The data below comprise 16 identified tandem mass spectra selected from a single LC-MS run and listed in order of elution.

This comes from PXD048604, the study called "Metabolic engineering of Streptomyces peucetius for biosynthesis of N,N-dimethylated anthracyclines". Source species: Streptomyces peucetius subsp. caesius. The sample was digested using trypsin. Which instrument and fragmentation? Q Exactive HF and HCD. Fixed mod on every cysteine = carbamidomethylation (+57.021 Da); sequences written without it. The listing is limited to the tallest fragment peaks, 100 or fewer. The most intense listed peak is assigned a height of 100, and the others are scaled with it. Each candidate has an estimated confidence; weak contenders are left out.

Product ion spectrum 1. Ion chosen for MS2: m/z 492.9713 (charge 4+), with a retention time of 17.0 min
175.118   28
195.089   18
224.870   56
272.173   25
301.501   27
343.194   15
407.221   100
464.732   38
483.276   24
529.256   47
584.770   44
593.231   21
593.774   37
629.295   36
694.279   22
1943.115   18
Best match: GHGEETTAEEDGAQERPR
Estimated probability: 99%
Also possible: nothing close
Annotated peaks: [(407.221, "y7^2+"), (529.256, "y9^2+"), (584.770, "y10-18^2+"), (464.732, "y8^2+"), (593.774, "y10^2+"), (629.295, "y11^2+"), (175.118, "y1"), (272.173, "y2"), (694.279, "b7-18"), (593.231, "b6-18"), (195.089, "b2"), (343.194, "y5^2+")]

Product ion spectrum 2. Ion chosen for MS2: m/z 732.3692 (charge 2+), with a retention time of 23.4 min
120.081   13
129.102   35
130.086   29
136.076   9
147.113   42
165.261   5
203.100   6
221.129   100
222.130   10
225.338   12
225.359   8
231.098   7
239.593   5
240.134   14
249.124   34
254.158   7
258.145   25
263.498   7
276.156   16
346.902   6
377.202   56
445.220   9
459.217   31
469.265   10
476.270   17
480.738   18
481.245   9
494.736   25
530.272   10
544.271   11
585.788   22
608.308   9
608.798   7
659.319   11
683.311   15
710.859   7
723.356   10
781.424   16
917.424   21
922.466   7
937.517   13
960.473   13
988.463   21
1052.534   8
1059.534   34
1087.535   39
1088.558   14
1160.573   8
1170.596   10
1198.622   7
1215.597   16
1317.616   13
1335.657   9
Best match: TFYDRPHAVTEK
Estimated probability: 99%
Also possible: nothing close
Annotated peaks: [(221.129, "a2"), (377.202, "y3"), (147.113, "y1"), (1087.535, "b9"), (129.102, "y1-18"), (249.124, "b2"), (1059.534, "a9"), (459.217, "b7^2+"), (130.086, "y1-17"), (258.145, "y2-18"), (494.736, "b8^2+"), (585.788, "b10-18^2+"), (988.463, "b8"), (917.424, "b7"), (476.270, "y4"), (276.156, "y2"), (1215.597, "y10"), (781.424, "y7"), (683.311, "b5"), (937.517, "y8"), (960.473, "a8"), (120.081, "immonium F"), (1317.616, "b11"), (659.319, "b11^2+"), (544.271, "b9^2+"), (469.265, "y8^2+"), (723.356, "precursor-18^2+"), (608.308, "y10^2+"), (136.076, "immonium Y"), (1052.534, "y9"), (231.098, "TE internal")]

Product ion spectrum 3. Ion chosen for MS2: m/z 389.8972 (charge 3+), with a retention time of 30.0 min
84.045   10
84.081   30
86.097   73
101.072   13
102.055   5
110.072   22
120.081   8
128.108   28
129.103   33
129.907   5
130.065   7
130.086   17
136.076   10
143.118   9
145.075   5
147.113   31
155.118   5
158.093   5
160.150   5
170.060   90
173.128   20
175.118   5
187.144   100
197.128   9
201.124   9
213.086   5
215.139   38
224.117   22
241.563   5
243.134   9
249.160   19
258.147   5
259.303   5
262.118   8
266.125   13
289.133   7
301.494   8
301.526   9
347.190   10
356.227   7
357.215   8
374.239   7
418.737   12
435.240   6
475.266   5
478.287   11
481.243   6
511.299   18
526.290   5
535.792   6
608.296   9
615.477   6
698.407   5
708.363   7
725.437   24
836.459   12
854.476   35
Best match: VTIETLHQVK
Estimated probability: 99%
Also possible: nothing close
Annotated peaks: [(86.097, "immonium L/I"), (854.476, "y7"), (129.103, "y1-18"), (147.113, "y1"), (84.081, "immonium K-17"), (725.437, "y6"), (110.072, "immonium H"), (173.128, "a2"), (511.299, "y4"), (130.086, "y1-17"), (101.072, "immonium Q"), (418.737, "y7-18^2+"), (836.459, "y7-18"), (84.045, "immonium E-18"), (201.124, "b2"), (357.215, "y3-17"), (356.227, "y3-18"), (374.239, "y3"), (481.243, "ETLH internal"), (526.290, "b5-18"), (102.055, "immonium E")]

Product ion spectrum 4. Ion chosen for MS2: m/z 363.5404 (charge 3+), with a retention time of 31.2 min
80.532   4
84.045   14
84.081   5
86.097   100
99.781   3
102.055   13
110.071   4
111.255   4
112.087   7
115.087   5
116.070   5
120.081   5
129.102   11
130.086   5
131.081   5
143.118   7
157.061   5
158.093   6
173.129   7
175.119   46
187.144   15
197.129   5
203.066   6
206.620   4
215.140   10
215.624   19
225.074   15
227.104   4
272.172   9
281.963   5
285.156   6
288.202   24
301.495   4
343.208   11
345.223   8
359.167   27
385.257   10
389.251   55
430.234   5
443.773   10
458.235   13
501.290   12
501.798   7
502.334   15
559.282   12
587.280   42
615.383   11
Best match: SDRVEITLR
Estimated probability: 99%
Also possible: nothing close
Annotated peaks: [(86.097, "immonium L/I"), (389.251, "y3"), (175.119, "y1"), (587.280, "b5"), (359.167, "b3"), (288.202, "y2"), (187.144, "IT-28 internal"), (502.334, "y4"), (84.045, "immonium E-18"), (458.235, "b4"), (102.055, "immonium E"), (559.282, "a5"), (501.290, "y8^2+"), (215.140, "IT internal"), (443.773, "y7^2+"), (112.087, "immonium R-17"), (158.093, "y1-17"), (203.066, "b2"), (197.129, "IT-18 internal")]

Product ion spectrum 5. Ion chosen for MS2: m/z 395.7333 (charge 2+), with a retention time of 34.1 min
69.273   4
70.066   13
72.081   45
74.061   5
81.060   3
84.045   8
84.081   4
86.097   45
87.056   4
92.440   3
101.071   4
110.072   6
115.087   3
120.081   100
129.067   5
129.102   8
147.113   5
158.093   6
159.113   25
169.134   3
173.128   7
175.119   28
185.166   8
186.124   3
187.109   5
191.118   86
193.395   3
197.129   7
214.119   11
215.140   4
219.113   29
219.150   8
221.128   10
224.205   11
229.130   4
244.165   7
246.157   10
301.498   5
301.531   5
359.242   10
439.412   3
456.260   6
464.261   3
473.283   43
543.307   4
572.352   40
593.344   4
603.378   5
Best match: AFVNIAR
Estimated probability: 98%
Also possible: nothing close
Annotated peaks: [(120.081, "immonium F"), (191.118, "a2"), (86.097, "immonium L/I"), (72.081, "immonium V"), (473.283, "y4"), (572.352, "y5"), (219.113, "b2"), (175.119, "y1"), (214.119, "VN internal"), (246.157, "y2"), (359.242, "y3"), (456.260, "y4-17"), (158.093, "y1-17"), (229.130, "y2-17"), (87.056, "immonium N"), (186.124, "VN-28 internal")]

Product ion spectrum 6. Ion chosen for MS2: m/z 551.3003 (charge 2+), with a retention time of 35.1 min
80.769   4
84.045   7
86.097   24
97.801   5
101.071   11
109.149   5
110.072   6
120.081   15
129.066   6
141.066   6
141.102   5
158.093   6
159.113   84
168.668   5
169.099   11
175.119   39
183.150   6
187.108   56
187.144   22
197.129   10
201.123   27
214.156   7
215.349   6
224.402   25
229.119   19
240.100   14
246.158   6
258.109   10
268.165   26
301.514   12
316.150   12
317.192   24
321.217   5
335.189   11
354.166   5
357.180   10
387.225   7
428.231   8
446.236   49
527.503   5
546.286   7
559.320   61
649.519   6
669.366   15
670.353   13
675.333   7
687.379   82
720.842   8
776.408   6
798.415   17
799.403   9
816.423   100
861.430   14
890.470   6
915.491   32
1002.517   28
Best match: VSVEQLEAAR
Estimated probability: 99%
Also possible: nothing close
Annotated peaks: [(816.423, "y7"), (159.113, "a2"), (687.379, "y6"), (559.320, "y5"), (187.108, "b2"), (446.236, "y4"), (175.119, "y1"), (915.491, "y8"), (1002.517, "y9"), (201.123, "VE-28 internal"), (268.165, "b3-18"), (86.097, "immonium L/I"), (317.192, "y3"), (229.119, "VE internal"), (798.415, "y7-18"), (669.366, "y6-18"), (240.100, "EQ-18 internal"), (670.353, "y6-17"), (316.150, "SVE internal"), (169.099, "b2-18"), (335.189, "y6-18^2+"), (101.071, "immonium Q"), (357.180, "VEQ internal"), (258.109, "EQ internal"), (799.403, "y7-17"), (84.045, "immonium E-18"), (246.158, "y2"), (158.093, "y1-17")]

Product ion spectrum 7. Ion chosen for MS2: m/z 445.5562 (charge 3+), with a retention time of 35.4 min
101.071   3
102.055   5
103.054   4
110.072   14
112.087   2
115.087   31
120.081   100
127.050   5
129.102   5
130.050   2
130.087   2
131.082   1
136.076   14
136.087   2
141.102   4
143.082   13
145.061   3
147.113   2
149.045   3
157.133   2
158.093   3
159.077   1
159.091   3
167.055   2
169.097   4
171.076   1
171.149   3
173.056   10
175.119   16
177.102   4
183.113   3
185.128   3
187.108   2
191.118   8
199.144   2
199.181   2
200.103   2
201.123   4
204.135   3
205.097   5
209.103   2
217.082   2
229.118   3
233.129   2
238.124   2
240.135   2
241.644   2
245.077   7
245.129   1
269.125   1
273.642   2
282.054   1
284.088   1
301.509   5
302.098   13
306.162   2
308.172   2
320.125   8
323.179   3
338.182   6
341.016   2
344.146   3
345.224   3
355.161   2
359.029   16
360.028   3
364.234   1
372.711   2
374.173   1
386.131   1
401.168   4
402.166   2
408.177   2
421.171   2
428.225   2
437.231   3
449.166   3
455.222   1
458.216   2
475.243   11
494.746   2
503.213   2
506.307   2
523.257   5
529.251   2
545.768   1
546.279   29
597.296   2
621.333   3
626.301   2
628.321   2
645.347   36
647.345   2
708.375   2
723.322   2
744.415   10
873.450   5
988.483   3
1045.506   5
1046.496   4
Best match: AAFGDEVVAHYR
Estimated probability: 99%
Also possible: nothing close
Annotated peaks: [(120.081, "immonium F"), (645.347, "y5"), (115.087, "a2"), (546.279, "y4"), (175.119, "y1"), (110.072, "immonium H"), (136.076, "immonium Y"), (143.082, "b2"), (302.098, "GDE internal"), (475.243, "y3"), (173.056, "GD internal"), (744.415, "y6"), (320.125, "FGD internal"), (245.077, "DE internal"), (338.182, "y2"), (102.055, "immonium E"), (205.097, "FG internal"), (873.450, "y7"), (523.257, "y9^2+"), (1045.506, "y9"), (401.168, "GDEV internal"), (177.102, "FG-28 internal"), (201.123, "EV-28 internal"), (229.118, "EV internal"), (988.483, "y8"), (344.146, "DEV internal"), (449.166, "FGDE internal"), (145.061, "GD-28 internal"), (437.231, "y7^2+"), (158.093, "y1-17"), (323.179, "y5^2+"), (171.149, "VV-28 internal"), (308.172, "VAH internal"), (372.711, "y6^2+"), (273.642, "y4^2+"), (628.321, "y5-17"), (209.103, "AH internal"), (199.144, "VV internal"), (217.082, "DE-28 internal"), (428.225, "y7-18^2+"), (494.746, "y8^2+"), (458.216, "y3-17"), (112.087, "immonium R-17"), (238.124, "y3^2+"), (529.251, "y4-17"), (284.088, "GDE-18 internal")]

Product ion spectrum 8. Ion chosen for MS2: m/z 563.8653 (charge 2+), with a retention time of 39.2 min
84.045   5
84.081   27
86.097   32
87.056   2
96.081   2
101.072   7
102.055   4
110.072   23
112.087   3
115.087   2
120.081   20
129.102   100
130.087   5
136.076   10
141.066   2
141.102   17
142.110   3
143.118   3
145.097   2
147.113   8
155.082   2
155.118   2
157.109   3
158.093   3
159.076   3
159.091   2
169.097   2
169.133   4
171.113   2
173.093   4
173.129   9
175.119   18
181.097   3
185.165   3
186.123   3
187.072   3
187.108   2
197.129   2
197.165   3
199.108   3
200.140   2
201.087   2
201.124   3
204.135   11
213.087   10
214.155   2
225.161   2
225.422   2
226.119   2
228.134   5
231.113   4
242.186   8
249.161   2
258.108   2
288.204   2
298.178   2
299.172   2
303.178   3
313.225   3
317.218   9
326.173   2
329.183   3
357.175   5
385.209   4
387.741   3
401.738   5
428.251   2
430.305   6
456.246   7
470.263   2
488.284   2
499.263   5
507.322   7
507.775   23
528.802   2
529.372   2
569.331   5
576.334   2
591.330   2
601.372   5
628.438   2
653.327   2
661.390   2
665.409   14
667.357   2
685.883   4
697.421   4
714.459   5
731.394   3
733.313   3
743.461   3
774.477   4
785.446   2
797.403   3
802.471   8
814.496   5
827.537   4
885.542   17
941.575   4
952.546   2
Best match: LKAADVVILGK
Estimated probability: 99%
Also possible: nothing close
Annotated peaks: [(129.102, "y1-18"), (86.097, "immonium L/I"), (84.081, "immonium K-17"), (885.542, "y9"), (204.135, "y2"), (317.218, "y3"), (147.113, "y1"), (242.186, "b2"), (507.322, "y10^2+"), (430.305, "y4"), (357.175, "AADV internal"), (130.087, "y1-17"), (814.496, "y8"), (697.421, "b7"), (385.209, "ADVV internal"), (186.123, "y2-18"), (313.225, "b3"), (743.461, "y7"), (187.108, "y2-17"), (258.108, "AAD internal"), (225.161, "b2-17"), (628.438, "y6"), (529.372, "y5")]

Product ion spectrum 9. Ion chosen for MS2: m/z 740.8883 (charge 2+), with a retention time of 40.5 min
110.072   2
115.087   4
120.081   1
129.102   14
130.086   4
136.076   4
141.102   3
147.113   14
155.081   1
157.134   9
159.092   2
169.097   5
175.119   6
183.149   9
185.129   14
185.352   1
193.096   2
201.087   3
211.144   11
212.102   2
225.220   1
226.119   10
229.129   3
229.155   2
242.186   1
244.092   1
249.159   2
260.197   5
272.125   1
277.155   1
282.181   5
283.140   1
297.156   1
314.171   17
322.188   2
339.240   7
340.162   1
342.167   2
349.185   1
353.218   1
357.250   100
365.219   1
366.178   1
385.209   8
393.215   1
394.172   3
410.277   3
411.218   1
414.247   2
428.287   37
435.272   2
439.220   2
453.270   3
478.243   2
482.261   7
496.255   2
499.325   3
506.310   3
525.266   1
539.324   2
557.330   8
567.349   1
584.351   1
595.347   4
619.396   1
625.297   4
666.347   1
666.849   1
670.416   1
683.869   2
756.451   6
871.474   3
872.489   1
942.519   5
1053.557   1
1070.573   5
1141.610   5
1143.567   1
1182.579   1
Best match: GGPQAQADHLALFR
Estimated probability: 90%
Also possible: nothing close
Annotated peaks: [(175.119, "y1"), (756.451, "y6"), (1141.610, "y10"), (942.519, "y8"), (1070.573, "y9"), (871.474, "y7"), (506.310, "y4"), (394.172, "b5-17"), (212.102, "b3"), (683.869, "y12^2+"), (110.072, "immonium H"), (435.272, "y3"), (322.188, "y2"), (1053.557, "y9-17"), (340.162, "b4"), (120.081, "immonium F"), (619.396, "y5")]

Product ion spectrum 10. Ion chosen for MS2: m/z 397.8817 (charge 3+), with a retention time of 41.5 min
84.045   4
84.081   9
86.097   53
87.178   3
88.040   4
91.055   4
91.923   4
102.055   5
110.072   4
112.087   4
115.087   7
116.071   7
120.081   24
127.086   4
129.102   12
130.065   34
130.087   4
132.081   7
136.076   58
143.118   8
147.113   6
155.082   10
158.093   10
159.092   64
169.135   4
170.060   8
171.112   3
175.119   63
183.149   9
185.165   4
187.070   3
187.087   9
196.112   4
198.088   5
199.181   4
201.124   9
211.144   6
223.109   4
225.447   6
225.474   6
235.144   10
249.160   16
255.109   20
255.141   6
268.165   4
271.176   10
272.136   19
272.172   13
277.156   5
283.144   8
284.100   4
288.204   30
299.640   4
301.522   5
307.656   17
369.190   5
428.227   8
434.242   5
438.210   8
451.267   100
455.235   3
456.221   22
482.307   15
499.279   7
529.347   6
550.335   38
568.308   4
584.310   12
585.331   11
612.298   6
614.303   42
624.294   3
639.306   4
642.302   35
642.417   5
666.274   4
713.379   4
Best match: DRPSWVYLR
Estimated probability: 99%
Also possible: nothing close
Annotated peaks: [(451.267, "y3"), (159.092, "immonium W"), (175.119, "y1"), (136.076, "immonium Y"), (86.097, "immonium L/I"), (614.303, "a5"), (550.335, "y4"), (642.302, "b5"), (288.204, "y2"), (456.221, "b4"), (255.109, "b2-17"), (272.136, "b2"), (249.160, "YL-28 internal"), (158.093, "y1-17"), (271.176, "y2-17"), (428.227, "a4"), (438.210, "b4-18"), (434.242, "y3-17"), (369.190, "b3"), (277.156, "YL internal"), (112.087, "immonium R-17"), (88.040, "a1"), (624.294, "b5-18")]

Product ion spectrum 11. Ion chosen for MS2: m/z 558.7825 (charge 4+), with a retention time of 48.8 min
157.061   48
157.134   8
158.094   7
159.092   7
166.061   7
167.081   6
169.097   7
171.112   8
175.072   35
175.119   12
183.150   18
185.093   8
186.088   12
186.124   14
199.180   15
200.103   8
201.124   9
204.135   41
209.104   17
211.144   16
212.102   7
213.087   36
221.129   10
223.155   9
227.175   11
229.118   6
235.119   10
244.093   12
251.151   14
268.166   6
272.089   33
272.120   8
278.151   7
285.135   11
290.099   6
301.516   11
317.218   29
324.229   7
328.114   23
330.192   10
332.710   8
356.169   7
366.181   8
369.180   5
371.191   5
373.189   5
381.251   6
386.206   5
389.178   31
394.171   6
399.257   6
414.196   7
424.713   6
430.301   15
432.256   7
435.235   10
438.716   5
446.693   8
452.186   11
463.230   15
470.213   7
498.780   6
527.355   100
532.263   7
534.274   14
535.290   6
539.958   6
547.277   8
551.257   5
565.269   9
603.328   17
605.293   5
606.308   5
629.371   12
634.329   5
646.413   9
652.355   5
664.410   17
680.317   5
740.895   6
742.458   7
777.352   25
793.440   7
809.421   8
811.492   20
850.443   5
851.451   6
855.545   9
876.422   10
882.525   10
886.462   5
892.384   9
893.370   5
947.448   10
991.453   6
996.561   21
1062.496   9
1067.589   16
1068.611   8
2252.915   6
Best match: SSDPDIHAAGDVANAFHPLLGK
Estimated probability: 99%
Also possible: nothing close
Annotated peaks: [(527.355, "y5"), (157.061, "b2-18"), (204.135, "y2"), (175.072, "b2"), (272.089, "b3-18"), (317.218, "y3"), (328.114, "DPD internal"), (996.561, "y9"), (811.492, "y7"), (664.410, "y6"), (1067.589, "y10"), (463.230, "PDIH internal"), (430.301, "y4"), (186.124, "y2-18"), (244.093, "AGD internal"), (882.525, "y8"), (809.421, "y16^2+"), (200.103, "AAG internal"), (332.710, "y6^2+"), (356.169, "AFH internal"), (324.229, "PLL internal"), (470.213, "NAFH internal"), (498.780, "y9^2+"), (290.099, "b3"), (740.895, "y15^2+"), (381.251, "PLLG internal"), (539.958, "y16^3+")]

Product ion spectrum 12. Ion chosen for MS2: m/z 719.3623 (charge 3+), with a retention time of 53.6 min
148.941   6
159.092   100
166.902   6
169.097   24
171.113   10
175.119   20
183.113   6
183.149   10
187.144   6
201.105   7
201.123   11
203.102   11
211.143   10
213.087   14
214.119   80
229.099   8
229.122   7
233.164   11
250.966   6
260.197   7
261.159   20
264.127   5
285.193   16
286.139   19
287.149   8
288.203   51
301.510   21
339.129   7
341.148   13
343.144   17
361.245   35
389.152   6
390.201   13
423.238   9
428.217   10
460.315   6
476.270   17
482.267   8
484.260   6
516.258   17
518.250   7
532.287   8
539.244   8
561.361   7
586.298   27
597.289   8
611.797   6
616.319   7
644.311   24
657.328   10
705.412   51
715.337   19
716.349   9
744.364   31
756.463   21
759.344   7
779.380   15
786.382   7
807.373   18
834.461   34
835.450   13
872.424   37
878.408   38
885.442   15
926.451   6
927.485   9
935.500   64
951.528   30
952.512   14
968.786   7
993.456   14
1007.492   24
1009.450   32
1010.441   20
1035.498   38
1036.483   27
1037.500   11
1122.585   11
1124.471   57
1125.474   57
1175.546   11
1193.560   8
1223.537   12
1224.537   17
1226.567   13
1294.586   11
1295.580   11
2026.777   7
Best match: LDFRPDQYWTEGSTVTLK
Estimated probability: 99%
Also possible: nothing close
Annotated peaks: [(159.092, "immonium W"), (935.500, "y9"), (705.412, "y7"), (1035.498, "b8"), (872.424, "b7"), (361.245, "y3"), (834.461, "y8"), (744.364, "b6"), (1007.492, "a8"), (516.258, "DFRP internal"), (341.148, "PDQ internal"), (201.123, "a2"), (532.287, "b4"), (561.361, "y5"), (260.197, "y2"), (518.250, "b8^2+"), (229.122, "b2"), (460.315, "y4")]
Probably co-isolated: AAAVDMYEYFTR (2+), giving y1 175.119, b3 214.119, y3 423.238, b5 428.217, y4 586.298, y5 715.337, y6 878.408, y7 1009.450, y8 1124.471, y9 1223.537, y10 1294.586

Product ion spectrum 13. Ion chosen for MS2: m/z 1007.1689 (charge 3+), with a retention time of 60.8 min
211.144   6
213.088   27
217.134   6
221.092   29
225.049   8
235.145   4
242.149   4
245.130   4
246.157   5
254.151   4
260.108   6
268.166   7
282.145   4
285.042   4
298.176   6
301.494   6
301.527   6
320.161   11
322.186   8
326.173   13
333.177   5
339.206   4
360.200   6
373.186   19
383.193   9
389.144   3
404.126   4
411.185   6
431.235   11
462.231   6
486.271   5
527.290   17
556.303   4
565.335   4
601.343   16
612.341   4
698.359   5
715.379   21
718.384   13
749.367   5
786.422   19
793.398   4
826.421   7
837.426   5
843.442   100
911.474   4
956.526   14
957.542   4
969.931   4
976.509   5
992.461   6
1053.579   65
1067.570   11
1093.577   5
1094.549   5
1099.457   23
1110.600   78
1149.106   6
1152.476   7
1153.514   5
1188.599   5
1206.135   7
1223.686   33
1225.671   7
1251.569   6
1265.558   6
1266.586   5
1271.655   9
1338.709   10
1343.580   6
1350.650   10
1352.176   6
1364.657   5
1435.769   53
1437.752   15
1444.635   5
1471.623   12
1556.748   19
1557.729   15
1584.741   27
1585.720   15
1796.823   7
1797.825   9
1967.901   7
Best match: GYVCENYGRPFQLPDLGPIGANGLANAR
Estimated probability: 99%
Also possible: nothing close
Annotated peaks: [(843.442, "y9"), (1110.600, "y12"), (1053.579, "y11"), (1435.769, "y15"), (1223.686, "y13"), (221.092, "b2"), (1584.741, "b13"), (213.088, "PD internal"), (1099.457, "b9"), (715.379, "y7"), (786.422, "y8"), (373.186, "PFQ internal"), (527.290, "y11^2+"), (601.343, "y6"), (956.526, "y10"), (326.173, "LPD internal"), (718.384, "y15^2+"), (1471.623, "b12"), (431.235, "y4"), (320.161, "b3"), (1067.570, "y21^2+"), (1350.650, "y25^2+"), (1338.709, "y14"), (1797.825, "b15 iso1"), (383.193, "PDLG internal"), (268.166, "LGP internal"), (1796.823, "b15"), (826.421, "y9-17"), (1206.135, "y23^2+"), (217.134, "PF-28 internal"), (260.108, "VC internal"), (1149.106, "y22^2+"), (1343.580, "b11"), (211.144, "LP internal"), (360.200, "y3"), (1093.577, "y12-17"), (486.271, "PFQL internal"), (246.157, "y2"), (698.359, "y7-17"), (612.341, "y13^2+"), (245.130, "PF internal"), (404.126, "CEN internal"), (242.149, "QL internal")]

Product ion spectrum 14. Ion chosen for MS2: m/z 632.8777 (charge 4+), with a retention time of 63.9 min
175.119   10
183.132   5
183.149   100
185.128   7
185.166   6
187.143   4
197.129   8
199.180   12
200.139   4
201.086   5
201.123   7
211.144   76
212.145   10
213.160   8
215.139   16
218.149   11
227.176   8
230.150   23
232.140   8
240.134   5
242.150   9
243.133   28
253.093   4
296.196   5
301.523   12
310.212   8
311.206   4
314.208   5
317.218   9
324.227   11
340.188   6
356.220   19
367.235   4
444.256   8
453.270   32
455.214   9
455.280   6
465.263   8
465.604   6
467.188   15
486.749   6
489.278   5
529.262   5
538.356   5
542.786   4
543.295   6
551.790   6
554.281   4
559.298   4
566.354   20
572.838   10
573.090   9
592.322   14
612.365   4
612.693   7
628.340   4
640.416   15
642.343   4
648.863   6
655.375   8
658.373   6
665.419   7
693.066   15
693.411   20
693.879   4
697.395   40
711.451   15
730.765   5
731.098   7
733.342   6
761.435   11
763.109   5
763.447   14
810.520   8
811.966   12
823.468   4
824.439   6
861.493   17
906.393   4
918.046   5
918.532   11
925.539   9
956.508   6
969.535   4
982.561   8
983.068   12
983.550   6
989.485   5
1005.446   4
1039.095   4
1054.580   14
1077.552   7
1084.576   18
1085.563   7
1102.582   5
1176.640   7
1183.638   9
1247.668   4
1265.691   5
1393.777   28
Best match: AGIPLIEIVTKPIVGAGERAPEVAK
Estimated probability: 99%
Also possible: nothing close
Annotated peaks: [(697.395, "y14^2+"), (453.270, "PLIE internal"), (1393.777, "y14"), (566.354, "PLIEI internal"), (356.220, "LIE internal"), (1084.576, "y11"), (861.493, "y17^2+"), (693.066, "y20^3+"), (592.322, "y12^2+"), (811.966, "y16^2+"), (983.068, "y19^2+ iso1"), (218.149, "y2"), (324.227, "IPL internal"), (761.435, "y15^2+"), (317.218, "y3"), (1183.638, "y12"), (242.150, "b3"), (655.375, "y19^3+"), (465.263, "y14^3+"), (310.212, "PIV internal"), (982.561, "y19^2+"), (201.123, "y2-17"), (665.419, "PLIEIV internal"), (731.098, "y21^3+ iso1"), (648.863, "y13^2+"), (956.508, "y9"), (296.196, "IVT-18 internal"), (763.109, "y22^3+"), (314.208, "IVT internal"), (730.765, "y21^3+"), (918.046, "y18^2+"), (367.235, "PIVG internal"), (1039.095, "y20^2+"), (200.139, "y2-18"), (542.786, "y11^2+"), (612.365, "y18^3+")]

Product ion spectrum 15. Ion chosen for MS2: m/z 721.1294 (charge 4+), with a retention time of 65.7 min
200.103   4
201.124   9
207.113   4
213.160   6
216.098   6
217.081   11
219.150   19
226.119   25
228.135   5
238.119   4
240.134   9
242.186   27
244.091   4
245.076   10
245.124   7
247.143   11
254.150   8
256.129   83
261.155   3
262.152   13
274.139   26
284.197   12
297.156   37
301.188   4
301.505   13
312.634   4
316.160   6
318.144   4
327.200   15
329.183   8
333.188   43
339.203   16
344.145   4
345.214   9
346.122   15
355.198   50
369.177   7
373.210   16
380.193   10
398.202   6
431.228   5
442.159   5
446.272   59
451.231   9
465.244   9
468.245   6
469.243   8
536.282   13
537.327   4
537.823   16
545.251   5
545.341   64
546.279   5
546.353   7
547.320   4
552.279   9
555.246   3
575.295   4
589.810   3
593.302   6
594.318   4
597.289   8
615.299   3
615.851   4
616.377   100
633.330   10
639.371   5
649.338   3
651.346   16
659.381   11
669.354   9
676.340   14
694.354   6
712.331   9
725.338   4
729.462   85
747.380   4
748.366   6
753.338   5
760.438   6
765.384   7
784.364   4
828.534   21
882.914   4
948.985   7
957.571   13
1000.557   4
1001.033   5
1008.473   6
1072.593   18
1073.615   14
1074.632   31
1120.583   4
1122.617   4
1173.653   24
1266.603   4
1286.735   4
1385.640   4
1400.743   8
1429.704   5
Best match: TATVPQAPAAGTAQDTGGLTDEVIAVLASR
Estimated probability: 90%
Also possible: nothing close
Annotated peaks: [(616.377, "y6"), (729.462, "y7"), (256.129, "b3-18"), (545.341, "y5"), (446.272, "y4"), (355.198, "b4-18"), (333.188, "y3"), (297.156, "PQA internal"), (274.139, "b3"), (226.119, "PQ internal"), (1173.653, "y11"), (828.534, "y8"), (1072.593, "y10"), (373.210, "b4"), (651.346, "b7-18"), (346.122, "TDE internal"), (262.152, "y2"), (957.571, "y9"), (536.282, "PQAPAA internal"), (284.197, "VIA internal"), (217.081, "DT internal"), (245.076, "DE internal"), (345.214, "a4"), (465.244, "PQAPA internal"), (669.354, "b7"), (201.124, "TV internal"), (240.134, "APA internal"), (329.183, "TGGL internal"), (469.243, "PAAGTA internal"), (245.124, "y2-17"), (398.202, "PAAGT internal"), (216.098, "TGG internal"), (213.160, "VI internal"), (316.160, "y3-17"), (228.135, "GGL internal"), (200.103, "QA internal"), (244.091, "QD internal"), (344.145, "DEV internal"), (1286.735, "y12")]

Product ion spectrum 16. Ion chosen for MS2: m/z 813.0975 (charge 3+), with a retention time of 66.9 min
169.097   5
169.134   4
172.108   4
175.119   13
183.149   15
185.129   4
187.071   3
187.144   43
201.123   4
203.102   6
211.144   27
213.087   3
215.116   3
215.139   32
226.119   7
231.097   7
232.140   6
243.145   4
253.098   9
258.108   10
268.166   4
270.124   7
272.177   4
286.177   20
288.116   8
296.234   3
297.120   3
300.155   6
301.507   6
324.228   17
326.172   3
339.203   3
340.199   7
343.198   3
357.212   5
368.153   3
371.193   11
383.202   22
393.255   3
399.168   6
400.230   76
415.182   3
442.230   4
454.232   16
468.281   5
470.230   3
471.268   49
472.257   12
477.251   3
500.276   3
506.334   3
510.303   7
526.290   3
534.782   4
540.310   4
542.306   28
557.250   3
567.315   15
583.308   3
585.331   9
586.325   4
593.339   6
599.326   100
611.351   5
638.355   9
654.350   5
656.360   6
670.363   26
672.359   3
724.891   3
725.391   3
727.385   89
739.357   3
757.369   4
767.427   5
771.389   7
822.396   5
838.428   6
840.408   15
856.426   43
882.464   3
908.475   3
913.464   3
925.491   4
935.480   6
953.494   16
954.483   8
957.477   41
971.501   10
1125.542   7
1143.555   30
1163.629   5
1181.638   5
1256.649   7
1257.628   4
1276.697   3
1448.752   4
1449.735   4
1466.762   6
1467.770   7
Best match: TLAADLADSLPLIWTEGAGAAPAGR
Estimated probability: 99%
Also possible: nothing close
Annotated peaks: [(599.326, "y7"), (727.385, "y9"), (400.230, "y4"), (471.268, "y5"), (187.144, "a2"), (856.426, "y10"), (957.477, "y11"), (215.139, "b2"), (1143.555, "y12"), (542.306, "y6"), (211.144, "LP internal"), (670.363, "y8"), (383.202, "y4-17"), (286.177, "b3"), (324.228, "LPL internal"), (953.494, "b10-18"), (454.232, "b5-18"), (183.149, "LP-28 internal"), (567.315, "b6-18"), (840.408, "b9-18"), (175.119, "y1"), (371.193, "LAAD internal"), (258.108, "AAD internal"), (971.501, "b10"), (585.331, "b6"), (638.355, "b7-18"), (231.097, "TE internal"), (1467.770, "y15 iso1"), (1256.649, "y13"), (1125.542, "y12-18"), (226.119, "PAG internal"), (771.389, "b8"), (300.155, "ADL internal"), (1466.762, "y15"), (232.140, "y2"), (656.360, "b7"), (203.102, "TE-28 internal"), (169.097, "AP internal"), (611.351, "PLIWT internal"), (1181.638, "b12"), (1163.629, "b12-18"), (357.212, "b4"), (268.166, "b3-18"), (1448.752, "y15-18"), (1449.735, "y15-17"), (185.129, "LA internal"), (201.123, "SL internal"), (215.116, "y2-17"), (882.464, "y18-18^2+"), (725.391, "y15-18^2+ iso1"), (187.071, "AD internal"), (724.891, "y15-18^2+"), (213.087, "TE-18 internal"), (339.203, "b4-18"), (415.182, "DLAD internal")]